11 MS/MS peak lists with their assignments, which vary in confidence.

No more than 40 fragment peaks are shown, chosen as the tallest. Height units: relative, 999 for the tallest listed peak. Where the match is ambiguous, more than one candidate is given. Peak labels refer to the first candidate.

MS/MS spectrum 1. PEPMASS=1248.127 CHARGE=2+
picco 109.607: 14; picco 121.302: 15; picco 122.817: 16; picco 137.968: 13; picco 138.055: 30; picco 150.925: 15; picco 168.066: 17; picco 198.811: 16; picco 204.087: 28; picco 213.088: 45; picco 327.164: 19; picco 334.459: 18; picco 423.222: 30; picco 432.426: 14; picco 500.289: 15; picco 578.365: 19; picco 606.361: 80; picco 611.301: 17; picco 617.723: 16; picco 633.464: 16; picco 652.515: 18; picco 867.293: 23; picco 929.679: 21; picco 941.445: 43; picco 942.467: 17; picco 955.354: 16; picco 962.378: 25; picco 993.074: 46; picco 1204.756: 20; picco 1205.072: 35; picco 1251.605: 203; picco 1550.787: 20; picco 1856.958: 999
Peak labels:
942.47 → y7
1251.61 → y10
1856.96 → y16
213.09 → int PD
423.22 → int PDPL
606.36 → int PPLANI
Assignment: SEPDPLPPLANIPPDVYENYVR
Posterior probability: 0.60

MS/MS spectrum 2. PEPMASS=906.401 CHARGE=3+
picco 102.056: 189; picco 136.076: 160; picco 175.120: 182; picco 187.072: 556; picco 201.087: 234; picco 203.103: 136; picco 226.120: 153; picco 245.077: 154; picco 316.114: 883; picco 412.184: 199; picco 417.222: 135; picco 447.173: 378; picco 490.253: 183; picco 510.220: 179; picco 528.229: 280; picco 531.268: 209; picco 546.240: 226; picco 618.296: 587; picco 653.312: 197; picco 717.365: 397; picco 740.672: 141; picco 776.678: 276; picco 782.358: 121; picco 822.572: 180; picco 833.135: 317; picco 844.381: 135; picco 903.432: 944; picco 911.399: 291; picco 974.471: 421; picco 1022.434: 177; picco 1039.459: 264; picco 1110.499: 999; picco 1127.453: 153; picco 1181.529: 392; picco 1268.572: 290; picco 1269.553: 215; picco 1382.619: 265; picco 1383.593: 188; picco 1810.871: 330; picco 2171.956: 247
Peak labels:
175.12 → y1
417.22 → y4
531.27 → y5
618.30 → y6
717.37 → y7
903.43 → y9
974.47 → y10
2171.96 → y24
203.10 → b2
447.17 → b4
546.24 → b5
528.23 → b5-H2O
316.11 → int AED
412.18 → int PQAD
102.06 → Imm-E
Assignment: TTEDVPQADGAGAGSAEDAAGEVSNGANR
Posterior probability: 0.90

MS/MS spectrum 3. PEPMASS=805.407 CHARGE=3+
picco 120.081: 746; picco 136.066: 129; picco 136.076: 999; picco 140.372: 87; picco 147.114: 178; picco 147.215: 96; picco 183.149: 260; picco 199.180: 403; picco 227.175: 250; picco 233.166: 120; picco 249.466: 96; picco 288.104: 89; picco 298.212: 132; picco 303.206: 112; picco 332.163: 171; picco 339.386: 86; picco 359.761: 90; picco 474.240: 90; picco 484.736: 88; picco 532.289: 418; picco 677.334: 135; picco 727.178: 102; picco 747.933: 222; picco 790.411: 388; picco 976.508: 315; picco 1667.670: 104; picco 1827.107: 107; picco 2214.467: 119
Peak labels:
147.11 → y1
303.21 → y3
677.33 → y6
790.41 → y7
976.51 → y9
227.18 → b2
298.21 → b3
199.18 → a2
136.08 → Imm-Y
Assignment: ILALNC(cam)LTSAYSMSVLQMDGVK
Posterior probability: 0.90

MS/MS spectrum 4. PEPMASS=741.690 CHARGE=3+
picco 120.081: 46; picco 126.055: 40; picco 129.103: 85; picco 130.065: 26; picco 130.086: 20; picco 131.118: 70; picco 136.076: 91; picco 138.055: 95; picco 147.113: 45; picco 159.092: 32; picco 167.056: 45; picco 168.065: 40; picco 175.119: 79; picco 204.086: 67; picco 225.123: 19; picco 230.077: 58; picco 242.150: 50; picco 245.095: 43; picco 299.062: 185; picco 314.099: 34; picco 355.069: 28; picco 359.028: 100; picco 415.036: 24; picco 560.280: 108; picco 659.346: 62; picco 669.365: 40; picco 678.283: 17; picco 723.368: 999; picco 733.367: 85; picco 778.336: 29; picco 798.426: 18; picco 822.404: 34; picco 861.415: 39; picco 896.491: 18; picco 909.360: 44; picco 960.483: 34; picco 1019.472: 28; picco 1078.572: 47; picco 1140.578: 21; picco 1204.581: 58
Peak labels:
175.12 → y1
733.37 → y7
861.42 → y8
960.48 → y9
1204.58 → y11
242.15 → b2
1019.47 → b10
669.37 → y7-CH4SO
896.49 → y9-CH4SO
1140.58 → y11-CH4SO
225.12 → b2-NH3
120.08 → Imm-F
Assignment: LQGGSDKEGFPM(ox)VQGVM(ox)APSR
Posterior probability: 0.90

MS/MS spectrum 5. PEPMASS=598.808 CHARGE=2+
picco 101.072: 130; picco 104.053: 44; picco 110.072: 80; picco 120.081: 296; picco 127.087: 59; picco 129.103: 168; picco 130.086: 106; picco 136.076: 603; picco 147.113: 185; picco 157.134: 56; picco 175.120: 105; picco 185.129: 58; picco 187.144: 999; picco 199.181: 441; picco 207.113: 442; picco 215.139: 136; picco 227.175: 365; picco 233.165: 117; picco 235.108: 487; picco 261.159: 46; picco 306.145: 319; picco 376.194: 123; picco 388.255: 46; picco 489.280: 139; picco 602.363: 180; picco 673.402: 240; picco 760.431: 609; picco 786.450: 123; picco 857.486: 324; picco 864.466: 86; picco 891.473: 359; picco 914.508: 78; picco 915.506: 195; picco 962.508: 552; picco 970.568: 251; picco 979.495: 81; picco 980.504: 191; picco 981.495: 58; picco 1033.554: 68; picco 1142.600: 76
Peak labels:
175.12 → y1
376.19 → y3
489.28 → y4
602.36 → y5
673.40 → y6
760.43 → y7
891.47 → y8
962.51 → y9
1033.55 → y10
235.11 → b2
306.15 → b3
207.11 → a2
157.13 → int AL-CO
185.13 → int AL
199.18 → int LL-CO
227.18 → int LL
104.05 → Imm-M
136.08 → Imm-Y
Assignment: YAAMSALLSNR
Posterior probability: 0.99

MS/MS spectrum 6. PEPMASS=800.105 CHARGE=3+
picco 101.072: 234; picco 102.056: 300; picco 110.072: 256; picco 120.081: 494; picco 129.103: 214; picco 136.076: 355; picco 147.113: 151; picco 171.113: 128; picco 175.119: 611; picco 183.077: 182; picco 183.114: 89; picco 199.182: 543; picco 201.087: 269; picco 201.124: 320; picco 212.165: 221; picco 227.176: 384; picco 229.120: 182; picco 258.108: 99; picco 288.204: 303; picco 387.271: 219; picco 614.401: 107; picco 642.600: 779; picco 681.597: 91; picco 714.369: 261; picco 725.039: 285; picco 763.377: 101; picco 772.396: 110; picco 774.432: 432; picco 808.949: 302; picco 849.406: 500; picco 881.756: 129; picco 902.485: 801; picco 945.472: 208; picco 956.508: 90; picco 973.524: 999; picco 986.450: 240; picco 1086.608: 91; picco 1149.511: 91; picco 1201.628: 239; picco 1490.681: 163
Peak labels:
175.12 → y1
288.20 → y2
387.27 → y3
614.40 → y5
774.43 → y6
902.49 → y7
973.52 → y8
1086.61 → y9
1201.63 → y10
227.18 → b2
956.51 → y8-NH3
199.18 → a2
171.11 → int VA
183.08 → int AE-H2O
183.11 → int SL-H2O
201.09 → int AE
201.12 → int SL
229.12 → int LD
101.07 → Imm-Q
102.06 → Imm-E
Assignment: LLVATSLAEEGLDIAQC(cam)NLVIR
Posterior probability: 0.90

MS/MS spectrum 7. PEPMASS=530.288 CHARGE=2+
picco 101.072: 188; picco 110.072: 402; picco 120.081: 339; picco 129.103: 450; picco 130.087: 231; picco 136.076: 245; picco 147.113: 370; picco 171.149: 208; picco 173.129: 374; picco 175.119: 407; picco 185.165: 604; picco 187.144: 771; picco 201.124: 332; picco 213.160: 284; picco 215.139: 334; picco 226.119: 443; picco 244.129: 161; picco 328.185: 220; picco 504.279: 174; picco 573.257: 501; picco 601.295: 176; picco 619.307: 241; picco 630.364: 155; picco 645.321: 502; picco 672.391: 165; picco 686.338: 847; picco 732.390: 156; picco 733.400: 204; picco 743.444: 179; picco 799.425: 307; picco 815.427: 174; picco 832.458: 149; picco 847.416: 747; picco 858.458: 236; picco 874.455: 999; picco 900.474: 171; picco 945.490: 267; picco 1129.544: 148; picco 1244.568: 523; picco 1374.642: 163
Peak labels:
147.11 → y1
504.28 → y5
619.31 → y6
732.39 → y7
847.42 → y8
213.16 → b2
328.19 → b3
129.10 → y1-H2O
130.09 → y1-NH3
244.13 → y5-NH3++
601.30 → y6-H2O
185.17 → a2
Assignment: VLDIDGSNVK
Posterior probability: 0.99

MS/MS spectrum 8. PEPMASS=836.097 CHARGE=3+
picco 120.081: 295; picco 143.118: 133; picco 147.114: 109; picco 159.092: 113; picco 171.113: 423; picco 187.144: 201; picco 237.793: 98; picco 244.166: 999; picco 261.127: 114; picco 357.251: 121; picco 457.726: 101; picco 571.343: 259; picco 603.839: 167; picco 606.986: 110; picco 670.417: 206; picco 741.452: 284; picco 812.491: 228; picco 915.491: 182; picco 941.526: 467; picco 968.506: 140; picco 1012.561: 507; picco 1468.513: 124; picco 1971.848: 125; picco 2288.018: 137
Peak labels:
147.11 → y1
244.17 → y2
357.25 → y3
571.34 → y5
670.42 → y6
741.45 → y7
812.49 → y8
941.53 → y9
1012.56 → y10
968.51 → y19++
171.11 → b2
143.12 → a2
261.13 → int LM(ox)
Assignment: VALTDAASVASLM(ox)M(ox)TAEAAVVDLPK
Posterior probability: 0.90

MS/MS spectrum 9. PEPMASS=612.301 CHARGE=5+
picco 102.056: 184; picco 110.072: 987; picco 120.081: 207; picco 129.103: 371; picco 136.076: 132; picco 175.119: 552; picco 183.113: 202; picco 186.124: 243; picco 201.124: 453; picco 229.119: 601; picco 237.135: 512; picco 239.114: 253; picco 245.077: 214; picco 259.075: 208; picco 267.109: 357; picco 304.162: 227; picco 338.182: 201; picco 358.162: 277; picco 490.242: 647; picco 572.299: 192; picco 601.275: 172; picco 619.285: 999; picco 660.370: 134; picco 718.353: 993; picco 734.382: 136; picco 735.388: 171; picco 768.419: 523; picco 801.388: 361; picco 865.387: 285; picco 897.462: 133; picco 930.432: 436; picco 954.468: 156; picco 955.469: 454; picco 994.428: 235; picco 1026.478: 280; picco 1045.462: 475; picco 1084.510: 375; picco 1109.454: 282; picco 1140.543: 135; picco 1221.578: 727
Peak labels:
572.30 → y4
768.42 → y6
897.46 → y7
237.14 → b2
338.18 → b3
129.10 → y1-H2O
1026.48 → b10-H2O
1140.54 → b11-NH3
358.16 → int EDI
102.06 → Imm-E
110.07 → Imm-H
120.08 → Imm-F
Assignment: VHTPANATHDIFGTGQGVEDIEPVHC(cam)KK
Posterior probability: 0.60

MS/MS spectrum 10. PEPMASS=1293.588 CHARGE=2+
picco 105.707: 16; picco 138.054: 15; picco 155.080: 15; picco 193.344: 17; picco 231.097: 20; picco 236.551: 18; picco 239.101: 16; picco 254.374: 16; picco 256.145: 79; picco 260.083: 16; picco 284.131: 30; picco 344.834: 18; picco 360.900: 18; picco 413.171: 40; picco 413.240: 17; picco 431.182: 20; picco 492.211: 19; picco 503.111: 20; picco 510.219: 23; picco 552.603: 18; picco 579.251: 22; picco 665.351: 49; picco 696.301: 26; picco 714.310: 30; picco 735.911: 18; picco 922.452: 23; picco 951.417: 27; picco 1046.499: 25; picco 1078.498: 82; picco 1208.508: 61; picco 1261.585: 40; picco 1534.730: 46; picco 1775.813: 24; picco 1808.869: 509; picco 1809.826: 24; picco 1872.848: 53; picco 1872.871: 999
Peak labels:
579.25 → y4
951.42 → y7
1208.51 → y10
1775.81 → y15
1872.87 → y16
1078.50 → y18++
431.18 → b4
714.31 → b6
1808.87 → y16-CH4SO
1046.50 → y18-CH4SO++
413.17 → b4-H2O
510.22 → b5-H2O
696.30 → b6-H2O
1261.59 → precursor-CH4SO++
231.10 → int TE
413.24 → int LLDA
665.35 → int PPELLD
Assignment: EATEPWPPELLDAADKEDQM(ox)ER
Posterior probability: 0.90

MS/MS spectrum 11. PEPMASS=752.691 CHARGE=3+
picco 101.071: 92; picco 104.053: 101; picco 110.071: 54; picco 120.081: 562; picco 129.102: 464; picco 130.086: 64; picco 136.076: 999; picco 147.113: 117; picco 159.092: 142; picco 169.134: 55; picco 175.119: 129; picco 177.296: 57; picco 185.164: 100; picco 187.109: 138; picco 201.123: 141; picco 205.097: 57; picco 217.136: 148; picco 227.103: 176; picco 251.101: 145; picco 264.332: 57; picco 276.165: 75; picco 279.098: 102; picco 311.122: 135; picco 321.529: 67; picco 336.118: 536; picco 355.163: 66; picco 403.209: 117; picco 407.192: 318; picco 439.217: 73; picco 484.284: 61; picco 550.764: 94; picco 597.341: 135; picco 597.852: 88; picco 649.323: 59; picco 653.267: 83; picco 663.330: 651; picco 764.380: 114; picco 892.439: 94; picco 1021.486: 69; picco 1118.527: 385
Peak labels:
175.12 → y1
403.21 → y3
663.33 → y5
764.38 → y6
892.44 → y7
1021.49 → y8
1118.53 → y9
279.10 → b2
550.76 → y9-H2O++
251.10 → a2
201.12 → int SL
205.10 → int GF
227.10 → int PE
355.16 → int PEQ
101.07 → Imm-Q
104.05 → Imm-M
120.08 → Imm-F
136.08 → Imm-Y
Assignment: DYINSLVEGFPEQTPYPMR
Posterior probability: 0.90

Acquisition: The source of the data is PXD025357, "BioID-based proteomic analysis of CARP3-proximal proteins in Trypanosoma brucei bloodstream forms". The sample under study is from Trypanosoma brucei. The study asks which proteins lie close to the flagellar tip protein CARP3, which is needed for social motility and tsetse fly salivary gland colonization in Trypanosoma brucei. BioID streptavidin enrichment; short SDS-PAGE single band, reduction, alkylation, in-gel trypsin digest; nanoLC C18 108 min gradient on Q Exactive, positive mode, top-12 data-dependent HCD. For digestion, trypsin was used. Run on Q Exactive. The software merged each recognised isotope cluster into one peak at charge 1.